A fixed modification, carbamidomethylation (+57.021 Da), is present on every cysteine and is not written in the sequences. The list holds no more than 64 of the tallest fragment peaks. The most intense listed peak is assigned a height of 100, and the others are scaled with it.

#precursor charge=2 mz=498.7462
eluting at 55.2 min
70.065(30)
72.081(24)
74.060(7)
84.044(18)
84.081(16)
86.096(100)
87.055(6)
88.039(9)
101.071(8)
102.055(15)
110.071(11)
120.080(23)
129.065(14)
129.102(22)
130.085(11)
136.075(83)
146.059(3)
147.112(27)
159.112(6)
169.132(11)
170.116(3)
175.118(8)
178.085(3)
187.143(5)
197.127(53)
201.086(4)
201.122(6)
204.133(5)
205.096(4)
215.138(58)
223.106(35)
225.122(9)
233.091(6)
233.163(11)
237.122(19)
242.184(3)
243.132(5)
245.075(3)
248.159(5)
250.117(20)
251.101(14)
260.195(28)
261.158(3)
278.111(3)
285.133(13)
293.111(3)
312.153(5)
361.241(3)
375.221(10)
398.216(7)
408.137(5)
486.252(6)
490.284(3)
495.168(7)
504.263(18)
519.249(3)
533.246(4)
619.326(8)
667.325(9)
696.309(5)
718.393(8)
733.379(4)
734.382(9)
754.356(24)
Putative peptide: EISYEDLK - 0.99
Modifications: none; Molecular formula: C44H69N9O17; Theoretical neutral mass: 995.4811 Da; Mass error: -3.3 ppm; Matched intensity: 61%; Backbone bonds with an ion: 6 of 7; Protein's organism: Sparus aurata; Stretches of unproven order: E1-I2
Peak labels:
84.044	immonium E-H2O
84.081	immonium K-NH3
86.096	immonium L/I
88.039	immonium D
102.055	a1+
129.102	y1-H2O+
130.085	y1-NH3+
136.075	immonium Y
147.112	y1+
201.122	internal IS
215.138	a2+
223.106	internal SY-CO
225.122	b2-H2O+
233.091	internal SY-H2O
242.184	y2-H2O+
243.132	b2+
245.075	internal ED
251.101	internal SY
260.195	y2+
293.111	internal YE
312.153	b3-H2O+
375.221	y3+
408.137	internal YED
486.252	y4-H2O+
495.168	internal SYED
504.263	y4+
667.325	y5+
754.356	y6+

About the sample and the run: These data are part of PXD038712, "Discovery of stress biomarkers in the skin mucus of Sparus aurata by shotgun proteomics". organism=Sparus aurata. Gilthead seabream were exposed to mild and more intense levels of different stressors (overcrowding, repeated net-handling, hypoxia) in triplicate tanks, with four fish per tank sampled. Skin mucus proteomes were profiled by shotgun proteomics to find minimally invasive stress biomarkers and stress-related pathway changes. Experimental condition: material: skin mucus; treatment: hypoxia. Cleavage enzyme: trypsin. MS/MS acquired on Q Exactive.